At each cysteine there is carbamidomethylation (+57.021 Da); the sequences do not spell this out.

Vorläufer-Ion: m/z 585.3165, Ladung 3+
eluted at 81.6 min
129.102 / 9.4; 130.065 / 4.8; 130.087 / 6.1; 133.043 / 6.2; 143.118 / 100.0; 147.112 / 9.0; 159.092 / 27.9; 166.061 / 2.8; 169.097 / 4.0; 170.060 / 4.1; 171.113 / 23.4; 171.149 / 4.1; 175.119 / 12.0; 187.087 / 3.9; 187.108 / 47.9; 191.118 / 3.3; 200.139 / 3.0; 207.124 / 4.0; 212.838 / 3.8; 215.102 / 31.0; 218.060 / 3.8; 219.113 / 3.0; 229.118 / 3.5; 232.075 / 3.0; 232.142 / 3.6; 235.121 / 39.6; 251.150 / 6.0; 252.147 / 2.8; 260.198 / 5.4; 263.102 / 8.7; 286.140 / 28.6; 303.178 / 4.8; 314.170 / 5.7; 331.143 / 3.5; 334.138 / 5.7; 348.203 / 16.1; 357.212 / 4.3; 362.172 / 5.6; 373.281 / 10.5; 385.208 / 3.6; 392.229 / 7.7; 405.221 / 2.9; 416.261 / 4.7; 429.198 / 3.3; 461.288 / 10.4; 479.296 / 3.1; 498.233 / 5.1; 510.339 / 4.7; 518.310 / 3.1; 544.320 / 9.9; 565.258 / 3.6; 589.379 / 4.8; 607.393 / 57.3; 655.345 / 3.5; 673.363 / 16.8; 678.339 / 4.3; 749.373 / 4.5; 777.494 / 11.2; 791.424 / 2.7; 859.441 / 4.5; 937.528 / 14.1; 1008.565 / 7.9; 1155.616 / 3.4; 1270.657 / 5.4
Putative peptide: GIDVVDFACGIPHLLK
How sure: 0.99
Formula: C80H128N20O22S | Precursor mass error: +2.5 ppm | Explained intensity: 76% | Backbone bonds with an ion: 12 of 15 | Source protein: methylmalonate-semialdehyde dehydrogenase (CoA acylating) (SAMN04488557_1916, A0A1I7NF76) | Measured neutral mass: 1752.928 Da
Marked peaks: 147.112 y1 | 260.198 y2 | 373.281 y3 | 510.339 y4 | 607.393 y5 | 777.494 y7 | 937.528 y8 | 1008.565 y9 | 1270.657 y11 | 171.113 b2 | 286.140 b3 | 385.208 b4 | 129.102 y1-H2O | 130.087 y1-NH3 | 143.118 a2 | 357.212 a4 | 187.108 int(DV-CO) | 191.118 int(FA-CO) | 207.124 int(PH-CO) | 215.102 int(DV) | 218.060 int(CG) | 219.113 int(FA) | 229.118 int(ID) | 232.075 int(AC) | 235.121 int(PH) | 251.150 int(HL) | 263.102 int(DF) | 314.170 int(DVV) | 331.143 int(CGI) | 334.138 int(DFA) | 348.203 int(IPH) | 362.172 int(VDF) | 405.221 int(GIPH) | 429.198 int(DVVD) | 461.288 int(IPHL) | 133.043 immonium C(cam)

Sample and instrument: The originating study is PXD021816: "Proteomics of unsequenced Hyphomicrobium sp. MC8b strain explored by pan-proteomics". This sample is of Hyphomicrobium sp. MC8b origin. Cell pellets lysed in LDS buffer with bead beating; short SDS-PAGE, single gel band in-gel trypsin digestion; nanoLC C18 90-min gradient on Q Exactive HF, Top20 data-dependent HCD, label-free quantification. Experimental condition: strain: MC8b; material: cells; medium: mineral minimal medium; time: exponential phase; genome: PRJEB40967. Protein digestion was performed with trypsin. Spectra from Q Exactive HF.